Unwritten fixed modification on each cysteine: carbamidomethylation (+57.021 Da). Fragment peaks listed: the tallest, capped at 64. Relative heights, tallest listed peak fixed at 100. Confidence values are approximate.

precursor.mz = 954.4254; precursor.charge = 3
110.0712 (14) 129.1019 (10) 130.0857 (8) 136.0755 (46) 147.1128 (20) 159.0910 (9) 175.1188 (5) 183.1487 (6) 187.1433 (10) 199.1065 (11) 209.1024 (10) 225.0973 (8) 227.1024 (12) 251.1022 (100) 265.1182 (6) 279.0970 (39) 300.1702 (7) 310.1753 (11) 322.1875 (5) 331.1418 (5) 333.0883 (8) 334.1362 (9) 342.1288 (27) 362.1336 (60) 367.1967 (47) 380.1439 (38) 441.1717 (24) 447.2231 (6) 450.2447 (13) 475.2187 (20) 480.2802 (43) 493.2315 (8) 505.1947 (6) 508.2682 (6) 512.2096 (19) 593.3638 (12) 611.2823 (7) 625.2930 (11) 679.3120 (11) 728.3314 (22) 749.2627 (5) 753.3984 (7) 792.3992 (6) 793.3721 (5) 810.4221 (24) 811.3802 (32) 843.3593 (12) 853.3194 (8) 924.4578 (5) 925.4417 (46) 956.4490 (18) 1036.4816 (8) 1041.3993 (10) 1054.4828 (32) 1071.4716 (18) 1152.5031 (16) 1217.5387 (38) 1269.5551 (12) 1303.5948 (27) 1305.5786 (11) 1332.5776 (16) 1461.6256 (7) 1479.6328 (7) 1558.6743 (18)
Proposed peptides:
* DYTIWLAHSTDPEDYEDGCILGYK	99%
Modifications: only the fixed ones | Molecular formula: C128H181N29O44S | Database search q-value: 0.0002 | Measured neutral mass: 2860.254 Da | Residues the ladder does not order: D1-Y2, A7-D11
Assigned peaks:
251.1022	a2
362.1336	b3-H2O
367.1967	y3
925.4417	y8
136.0755	imm. Y
480.2802	y4
279.0970	b2
380.1439	b3
1217.5387	y10
1054.4828	y9
342.1288	internal-DPE
1303.5948	b11
810.4221	y7
441.1717	internal-HSTD
147.1128	y1
475.2187	b4-H2O
1558.6743	y13
1332.5776	y11
110.0712	imm. H
593.3638	y5
227.1024	internal-PE
310.1753	y2
199.1065	internal-PE-CO
679.3120	b5
129.1019	y1-H2O
209.1024	internal-AH
159.0910	imm. W
493.2315	b4
225.0973	internal-HS
333.0883	internal-DGC
130.0857	y1-NH3
1036.4816	y9-H2O
1461.6256	y12
753.3984	y6
300.1702	internal-IW
265.1182	internal-YT
792.3992	b6
508.2682	internal-WLAH
505.1947	internal-PEDY
322.1875	internal-LAH
749.2627	internal-PEDYED
331.1418	internal-GCI

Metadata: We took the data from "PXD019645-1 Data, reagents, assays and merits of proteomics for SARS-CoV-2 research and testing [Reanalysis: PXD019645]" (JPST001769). Protease for the digest: trypsin. For these measurements the instrument was Orbitrap Fusion Lumos.